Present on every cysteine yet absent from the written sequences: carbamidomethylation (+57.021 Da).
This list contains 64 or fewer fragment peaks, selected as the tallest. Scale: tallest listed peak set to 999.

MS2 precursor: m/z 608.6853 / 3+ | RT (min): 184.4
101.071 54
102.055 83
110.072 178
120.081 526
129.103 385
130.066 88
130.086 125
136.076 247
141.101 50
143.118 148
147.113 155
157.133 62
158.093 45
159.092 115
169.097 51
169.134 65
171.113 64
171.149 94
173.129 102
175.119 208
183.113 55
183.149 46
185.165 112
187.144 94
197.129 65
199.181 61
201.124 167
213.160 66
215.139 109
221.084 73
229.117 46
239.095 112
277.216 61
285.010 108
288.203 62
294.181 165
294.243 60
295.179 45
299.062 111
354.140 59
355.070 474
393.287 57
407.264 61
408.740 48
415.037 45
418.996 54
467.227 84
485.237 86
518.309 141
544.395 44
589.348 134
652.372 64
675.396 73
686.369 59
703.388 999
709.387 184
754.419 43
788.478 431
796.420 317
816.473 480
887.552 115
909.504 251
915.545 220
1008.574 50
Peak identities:
703.388 b6
120.081 immonium F
816.473 b7
788.478 a7
129.103 y1-H2O
796.420 y8
909.504 y9
915.545 b8
709.387 y7
201.124 int LS
294.181 y2
147.113 y1
518.309 b4
589.348 b5
130.086 y1-NH3
887.552 a8
185.165 int IV-CO
215.139 int TL
173.129 int LS-CO
187.144 int TL-CO
675.396 a6
213.160 int IV
197.129 int TL-H2O
652.372 y6
407.264 y3
686.369 b6-NH3
183.113 int LS-H2O
1008.574 y10
408.740 b7(2+)
295.179 b5(2+)
Top candidate: RTLFANIVLSGGSTLFK (0.99)
Modifications: none
Calculated monoisotopic mass: 1823.0305 Da
Cleavages seen: 11 of 16
Taxon: Homo sapiens
Precursor neutral mass: 1823.034 Da

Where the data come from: The sample material stems from Homo sapiens. Experimental condition: material: peripheral blood mononuclear cells; treatment: inflammatory stimulation plus dexamethasone; extract: cytoplasmic proteins. enzyme=trypsin. Method used for fragmentation: HCD.